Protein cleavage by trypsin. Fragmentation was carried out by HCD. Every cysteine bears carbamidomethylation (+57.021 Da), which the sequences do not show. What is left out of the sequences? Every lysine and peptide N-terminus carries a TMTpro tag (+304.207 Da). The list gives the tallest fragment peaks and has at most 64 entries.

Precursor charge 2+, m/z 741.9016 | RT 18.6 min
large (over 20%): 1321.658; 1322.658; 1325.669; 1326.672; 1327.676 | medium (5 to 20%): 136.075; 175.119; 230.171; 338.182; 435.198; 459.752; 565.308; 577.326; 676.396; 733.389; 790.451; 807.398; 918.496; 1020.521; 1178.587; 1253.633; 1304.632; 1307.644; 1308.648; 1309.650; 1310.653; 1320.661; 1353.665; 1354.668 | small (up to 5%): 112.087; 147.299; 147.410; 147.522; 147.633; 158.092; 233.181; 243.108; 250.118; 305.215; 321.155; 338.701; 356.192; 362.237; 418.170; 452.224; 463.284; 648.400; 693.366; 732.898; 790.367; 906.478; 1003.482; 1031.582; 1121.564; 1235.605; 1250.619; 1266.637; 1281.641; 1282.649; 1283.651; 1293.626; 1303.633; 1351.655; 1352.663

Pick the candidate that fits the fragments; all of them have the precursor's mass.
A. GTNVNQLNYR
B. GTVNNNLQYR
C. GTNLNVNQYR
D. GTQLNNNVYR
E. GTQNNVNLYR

Best fit: A

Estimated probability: 99%
Peak labels: b3 at 577.326, y1 at 175.119, b4 at 676.396, b6 at 918.496, y3-NH3 at 435.198, immonium Y at 136.075, y2 at 338.182, y4 at 565.308, y8 at 1020.521, p-NH3++ at 733.389, y7 at 906.478, a4 at 648.400, y2-NH3 at 321.155, y3 at 452.224, b1 at 362.237, y1-NH3 at 158.092, y9 at 1121.564, y5 at 693.366, b2 at 463.284, y8-NH3 at 1003.482, cleaved tag at 305.215, b7 at 1031.582, immonium R-NH3 at 112.087, p-H2O++ at 732.898, internal NQL at 356.192